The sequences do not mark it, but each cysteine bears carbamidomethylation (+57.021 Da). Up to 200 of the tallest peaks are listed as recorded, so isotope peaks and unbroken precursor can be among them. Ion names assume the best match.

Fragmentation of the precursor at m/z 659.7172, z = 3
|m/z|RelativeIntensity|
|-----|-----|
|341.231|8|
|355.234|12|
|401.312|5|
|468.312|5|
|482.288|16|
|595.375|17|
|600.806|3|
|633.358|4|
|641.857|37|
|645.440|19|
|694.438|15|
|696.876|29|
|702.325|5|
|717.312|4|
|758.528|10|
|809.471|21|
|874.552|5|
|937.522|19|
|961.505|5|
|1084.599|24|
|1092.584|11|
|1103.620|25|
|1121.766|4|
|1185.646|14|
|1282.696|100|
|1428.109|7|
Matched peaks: 482.288 (y4); 595.375 (y5); 694.438 (y6); 809.471 (y7); 937.522 (y8); 1084.599 (y9); 1185.646 (y10); 1282.696 (y11); 641.857 (y11^2); 355.234 (b3); 468.312 (b4); 696.876 (y12-18^2)
Putative IDs:
1. LLQLVQPTFQDVLGHLR (near certain)
Mods: none
Calculated monoisotopic mass: 1976.1207 Da
Intensity explained: 73%
Bonds covered: 10 of 16
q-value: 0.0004

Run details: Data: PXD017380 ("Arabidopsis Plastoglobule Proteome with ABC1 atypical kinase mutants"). Origin (species): Arabidopsis thaliana. The study asks how loss of ABC1 atypical kinases changes the protein composition of chloroplast plastoglobules and thylakoids in Arabidopsis. Wild type and null mutants abc1k1, abc1k3 and abc1k6 were grown on soil, and plastoglobule and thylakoid proteins were separated on two gels (biological replicates). Each lane was cut into gel slices and analysed by label-free LC-MS/MS. The sample: strain: Col-0; time: 2.5 weeks growth; medium: soil, 16 hour photoperiod. Digestion enzyme: trypsin. For these measurements the instrument was Q Exactive.